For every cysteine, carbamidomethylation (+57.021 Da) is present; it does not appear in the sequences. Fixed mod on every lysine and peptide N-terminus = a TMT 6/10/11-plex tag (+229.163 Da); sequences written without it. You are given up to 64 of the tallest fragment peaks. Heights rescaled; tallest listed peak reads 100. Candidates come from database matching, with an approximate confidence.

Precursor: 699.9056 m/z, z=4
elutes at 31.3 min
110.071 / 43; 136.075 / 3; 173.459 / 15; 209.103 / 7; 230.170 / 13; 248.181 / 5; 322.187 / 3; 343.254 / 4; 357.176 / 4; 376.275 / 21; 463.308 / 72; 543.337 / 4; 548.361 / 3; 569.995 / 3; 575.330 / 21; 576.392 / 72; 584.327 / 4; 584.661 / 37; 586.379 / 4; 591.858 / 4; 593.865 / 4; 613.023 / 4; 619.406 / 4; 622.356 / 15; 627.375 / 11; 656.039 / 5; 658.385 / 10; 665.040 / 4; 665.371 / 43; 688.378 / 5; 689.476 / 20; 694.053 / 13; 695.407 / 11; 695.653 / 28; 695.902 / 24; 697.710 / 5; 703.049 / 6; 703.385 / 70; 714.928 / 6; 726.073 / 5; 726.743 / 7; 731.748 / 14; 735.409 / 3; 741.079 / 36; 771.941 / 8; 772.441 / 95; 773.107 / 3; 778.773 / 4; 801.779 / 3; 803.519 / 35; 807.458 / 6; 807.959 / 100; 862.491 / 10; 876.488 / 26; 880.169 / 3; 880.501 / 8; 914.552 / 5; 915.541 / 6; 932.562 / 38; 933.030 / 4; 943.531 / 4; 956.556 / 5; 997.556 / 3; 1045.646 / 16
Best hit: LGQAEKTELDAHLENLLSK, firm, 99%
Formula: C115[13C]12H213N28[15N]3O38; Error: -2.4 ppm; Bond coverage: 14 of 18; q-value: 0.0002; Source protein: Endophilin-B1 (SH3GLB1, Q9Y371); Residues: 30-48; Species: Homo sapiens
Fragment annotation:
ion	m/z
y1	376.275
y2	463.308
y3	576.392
y4	689.476
y5	803.519
y6	932.562
y7	1045.646
y8++	591.858
y9++	627.375
b1	343.254
b6++	543.337
b7++	593.865
b8++	658.385
b9++	714.928
b10++	772.441
b11++	807.959
b12++	876.488
b12+++	584.661
b13++	933.030
b13+++	622.356
b14++	997.556
b14+++	665.371
b15+++	703.385
b16+++	741.079
b17+++	778.773
y6-H2O	914.552
y6-NH3	915.541
prec-H2O++++	695.407
prec-NH3++++	695.653
internal AH	209.103
internal AHL	322.187
internal LEN	357.176
imm H	110.071
whole tag	230.170
prec-NH3++++ M+1	695.902

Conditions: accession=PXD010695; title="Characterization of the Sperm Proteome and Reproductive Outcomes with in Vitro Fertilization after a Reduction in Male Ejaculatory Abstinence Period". The sample under study is from Homo sapiens. Sample details: material: sperm from semen; clinical group: normal. Proteins were cut into peptides with trypsin. The fragmentation method was HCD, and the measurements were made on Orbitrap Fusion.